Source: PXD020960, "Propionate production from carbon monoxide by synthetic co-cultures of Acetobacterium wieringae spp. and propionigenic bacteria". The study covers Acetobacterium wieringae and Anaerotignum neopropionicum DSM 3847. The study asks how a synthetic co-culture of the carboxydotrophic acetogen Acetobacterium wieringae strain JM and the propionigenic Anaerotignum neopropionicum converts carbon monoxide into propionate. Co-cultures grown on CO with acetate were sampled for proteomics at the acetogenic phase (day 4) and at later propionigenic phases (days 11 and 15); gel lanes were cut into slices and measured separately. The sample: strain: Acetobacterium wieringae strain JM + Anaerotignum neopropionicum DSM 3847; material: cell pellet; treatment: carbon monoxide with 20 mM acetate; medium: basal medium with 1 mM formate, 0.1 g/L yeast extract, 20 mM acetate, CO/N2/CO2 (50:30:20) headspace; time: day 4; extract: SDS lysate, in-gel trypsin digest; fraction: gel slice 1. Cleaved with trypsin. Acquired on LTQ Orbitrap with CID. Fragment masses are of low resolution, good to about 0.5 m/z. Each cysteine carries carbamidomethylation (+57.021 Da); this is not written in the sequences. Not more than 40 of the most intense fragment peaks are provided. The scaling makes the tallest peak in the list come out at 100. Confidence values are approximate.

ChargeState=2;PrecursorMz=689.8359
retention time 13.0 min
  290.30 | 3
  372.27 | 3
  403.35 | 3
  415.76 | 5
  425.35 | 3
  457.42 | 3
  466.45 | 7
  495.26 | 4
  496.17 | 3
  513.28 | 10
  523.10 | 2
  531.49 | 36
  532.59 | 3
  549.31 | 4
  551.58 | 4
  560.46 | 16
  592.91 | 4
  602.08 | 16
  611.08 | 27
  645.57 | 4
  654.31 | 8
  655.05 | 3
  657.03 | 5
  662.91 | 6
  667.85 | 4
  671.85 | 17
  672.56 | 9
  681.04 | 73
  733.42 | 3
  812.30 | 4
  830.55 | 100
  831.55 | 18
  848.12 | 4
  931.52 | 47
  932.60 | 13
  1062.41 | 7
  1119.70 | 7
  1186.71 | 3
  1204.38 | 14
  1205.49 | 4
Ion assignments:
  290.30 y2 +DR
  403.35 y3 +I
  531.49 y4 +K
  830.55 y7 +PSD
  415.76 y7 2+
  931.52 y8 +T
  466.45 y8 2+
  1062.41 y9 +M
  1119.70 y10 +G
  560.46 y10 2+
  611.08 y11 2+ +T
  654.31 y12 2+ +S
  549.31 b6
  1204.38 b12
  513.28 y4-H2O
  602.08 y11-H2O 2+
  1186.71 b12-H2O
  681.04 parent-H2O 2+
  532.59 y4 iso1
  831.55 y7 iso1
  932.60 y8 iso1
  1205.49 b12 iso1
Call: ASTGMTPSDKIDR
Reliability: 0.99
Formula: C55H95N17O22S
Calculated monoisotopic mass: 1377.6558 Da
Precursor mass error: +1.0 ppm
Share of listed intensity explained: 83%
Precursor neutral mass: 1377.657 Da
Residues whose order the peaks leave open: P7-D9